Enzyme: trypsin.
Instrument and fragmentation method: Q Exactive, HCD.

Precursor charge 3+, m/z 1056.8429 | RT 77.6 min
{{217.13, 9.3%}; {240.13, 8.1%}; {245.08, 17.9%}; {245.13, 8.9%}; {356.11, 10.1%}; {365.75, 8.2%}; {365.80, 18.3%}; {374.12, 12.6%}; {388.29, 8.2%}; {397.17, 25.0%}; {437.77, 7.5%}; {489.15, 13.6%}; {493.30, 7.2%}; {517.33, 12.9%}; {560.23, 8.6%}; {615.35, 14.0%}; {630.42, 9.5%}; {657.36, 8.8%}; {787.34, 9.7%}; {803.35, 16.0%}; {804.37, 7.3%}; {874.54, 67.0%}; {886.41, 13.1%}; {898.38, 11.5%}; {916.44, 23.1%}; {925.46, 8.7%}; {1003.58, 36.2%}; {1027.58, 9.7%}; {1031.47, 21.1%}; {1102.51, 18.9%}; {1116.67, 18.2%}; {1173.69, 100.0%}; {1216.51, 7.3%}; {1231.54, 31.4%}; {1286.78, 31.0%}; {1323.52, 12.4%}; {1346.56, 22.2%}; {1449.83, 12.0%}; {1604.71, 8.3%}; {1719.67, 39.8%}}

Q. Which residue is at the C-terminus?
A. K (lysine).

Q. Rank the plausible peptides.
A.
- (-17.03)-QGLDYKDIDAEDEEDYLGIEPFIEKLK - 0.99

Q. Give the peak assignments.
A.
| m/z | ion |
|---|---|
| 1173.69 | y10+ |
| 874.54 | y7+ |
| 1719.67 | b15+ |
| 1003.58 | y8+ |
| 1231.54 | b11+ |
| 1286.78 | y11+ |
| 397.17 | b4+ |
| 916.44 | b8+ |
| 1346.56 | b12+ |
| 1031.47 | b9+ |
| 1102.51 | b10+ |
| 1116.67 | y9+ |
| 245.08 | int(ED) |
| 803.35 | b7+ |
| 615.35 | int(PFIEK) |
| 489.15 | int(DEED) |
| 517.33 | y4+ |
| 374.12 | int(EDE) |
| 1449.83 | y12+ |
| 356.11 | int(EDE-H2O) |
| 630.42 | y5+ |
| 217.13 | int(PF-CO) |
| 245.13 | int(PF) |
| 560.23 | b5+ |
| 388.29 | y3+ |
| 437.77 | y7++ |
| 493.30 | y8-H2O++ |

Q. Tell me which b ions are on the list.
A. b4, b5, b7, b8, b9, b10, b11, b12 and b15.

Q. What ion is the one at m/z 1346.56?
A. The peak at m/z 1346.56 belongs to b12+, i.e. the first 12 residues (QGLDYKDIDAED), charge 1+.

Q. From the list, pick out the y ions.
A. y3, y4, y5, y7, y8, y9, y10, y11 and y12.